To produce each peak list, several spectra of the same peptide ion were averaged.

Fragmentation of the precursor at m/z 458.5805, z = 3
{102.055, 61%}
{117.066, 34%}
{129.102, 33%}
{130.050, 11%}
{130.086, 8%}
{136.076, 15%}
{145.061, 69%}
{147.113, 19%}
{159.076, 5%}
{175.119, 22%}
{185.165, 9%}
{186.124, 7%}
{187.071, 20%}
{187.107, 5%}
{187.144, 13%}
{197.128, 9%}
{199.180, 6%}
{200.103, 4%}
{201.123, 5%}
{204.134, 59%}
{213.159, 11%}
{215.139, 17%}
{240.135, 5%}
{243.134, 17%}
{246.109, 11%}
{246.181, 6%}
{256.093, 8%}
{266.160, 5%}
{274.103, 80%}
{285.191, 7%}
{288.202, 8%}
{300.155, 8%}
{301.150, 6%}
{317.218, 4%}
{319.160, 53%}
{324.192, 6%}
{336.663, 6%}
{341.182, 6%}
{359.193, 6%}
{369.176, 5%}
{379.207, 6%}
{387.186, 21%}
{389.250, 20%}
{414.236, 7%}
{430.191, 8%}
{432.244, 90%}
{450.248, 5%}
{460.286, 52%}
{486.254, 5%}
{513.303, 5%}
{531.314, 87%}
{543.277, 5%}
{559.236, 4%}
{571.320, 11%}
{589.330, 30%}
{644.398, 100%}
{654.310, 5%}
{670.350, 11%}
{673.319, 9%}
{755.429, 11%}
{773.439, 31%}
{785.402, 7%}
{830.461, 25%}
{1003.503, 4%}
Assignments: 175.119 is y1 | 288.202 is y2 | 389.250 is y3 | 460.286 is y4 | 589.330 is y5 | 1003.503 is y9 | 243.134 is b2 | 336.663 is b6^2 | 785.402 is b7 | 571.320 is y5-H2O | 654.310 is b6-H2O | 215.139 is a2 | 102.055 is immonium E
Matches:
#1 LEKGEDLEATIR (confidence 80%)
#2 LEKGEDLEATLR (confidence 20%)

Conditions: Taxon: Escherichia coli. Fragmentation technique: HCD.